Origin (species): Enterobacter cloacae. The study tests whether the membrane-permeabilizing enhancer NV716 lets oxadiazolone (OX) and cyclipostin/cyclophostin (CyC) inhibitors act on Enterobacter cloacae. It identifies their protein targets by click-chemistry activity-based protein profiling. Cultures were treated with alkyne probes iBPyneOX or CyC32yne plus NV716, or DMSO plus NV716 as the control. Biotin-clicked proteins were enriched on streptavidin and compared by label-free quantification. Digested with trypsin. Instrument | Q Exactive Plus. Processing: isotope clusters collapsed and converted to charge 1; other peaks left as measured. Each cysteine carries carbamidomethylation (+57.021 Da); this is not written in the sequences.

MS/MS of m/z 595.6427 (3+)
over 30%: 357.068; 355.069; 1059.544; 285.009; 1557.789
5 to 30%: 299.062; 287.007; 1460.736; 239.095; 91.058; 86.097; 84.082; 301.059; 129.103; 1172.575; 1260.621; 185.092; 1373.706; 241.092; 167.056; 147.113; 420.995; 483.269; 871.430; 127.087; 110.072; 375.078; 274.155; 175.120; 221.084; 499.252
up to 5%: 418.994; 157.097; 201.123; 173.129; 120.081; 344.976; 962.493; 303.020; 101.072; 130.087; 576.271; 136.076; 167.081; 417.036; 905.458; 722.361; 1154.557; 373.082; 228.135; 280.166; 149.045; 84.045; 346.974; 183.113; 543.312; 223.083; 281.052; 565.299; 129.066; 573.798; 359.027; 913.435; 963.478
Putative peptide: AGVPSISNPGGGDKNSTVK (99%)
Modifications: none | Error: -0.1 ppm | Cleavages seen: 8 of 18 | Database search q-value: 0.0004 | Organism: Enterobacter cloacae | Precursor neutral mass: 1783.906 Da
Annotated peaks: imm K-NH3 84.082, imm L/I 86.097, a2 101.072, b2 129.066, y1-H2O 129.103, y1-NH3 130.087, y1 147.113, b3 228.135, internal PSISN 499.252, y15-NH3 2+ 722.361, y10 962.493, y11 1059.544, y13 1260.621, y14 1373.706, y15 1460.736, y16 1557.789